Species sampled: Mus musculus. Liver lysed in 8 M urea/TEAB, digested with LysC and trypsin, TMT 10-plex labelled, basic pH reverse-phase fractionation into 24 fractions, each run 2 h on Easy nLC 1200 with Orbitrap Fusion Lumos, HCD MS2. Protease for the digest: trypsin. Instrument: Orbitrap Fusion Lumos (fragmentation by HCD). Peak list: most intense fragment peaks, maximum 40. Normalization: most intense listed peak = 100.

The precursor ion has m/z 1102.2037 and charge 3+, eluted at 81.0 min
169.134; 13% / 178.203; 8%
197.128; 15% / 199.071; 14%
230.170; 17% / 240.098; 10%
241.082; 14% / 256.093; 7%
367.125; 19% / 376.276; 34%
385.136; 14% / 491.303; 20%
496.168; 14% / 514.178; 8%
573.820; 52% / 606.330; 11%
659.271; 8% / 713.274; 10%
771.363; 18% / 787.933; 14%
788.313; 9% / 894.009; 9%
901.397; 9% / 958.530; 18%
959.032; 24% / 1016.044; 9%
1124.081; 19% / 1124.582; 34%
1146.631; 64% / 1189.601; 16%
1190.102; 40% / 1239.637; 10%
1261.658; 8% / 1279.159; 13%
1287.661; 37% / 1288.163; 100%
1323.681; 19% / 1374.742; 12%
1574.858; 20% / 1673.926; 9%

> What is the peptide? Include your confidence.
EEGSEQAPVMSEDELVSIIDGVLRDDDK[TMT6plex] - very high, 99%

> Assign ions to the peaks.
169.134 internal PV-CO
197.128 internal PV
230.170 tag ion
241.082 b2-H2O
376.276 y1
385.136 b4-H2O
491.303 y2
514.178 b5-H2O
573.820 y8²⁺
606.330 y3
659.271 internal PVMSED
713.274 b7-H2O
787.933 y12²⁺
894.009 y14²⁺
958.530 y15²⁺
959.032 y15²⁺ 13C
1016.044 y16²⁺
1124.081 y18²⁺
1124.582 y18²⁺ 13C
1146.631 y8
1189.601 y19²⁺
1190.102 y19²⁺ 13C
1261.658 y9
1279.159 y21-NH3²⁺
1287.661 y21²⁺
1288.163 y21²⁺ 13C
1374.742 y10
1574.858 y12
1673.926 y13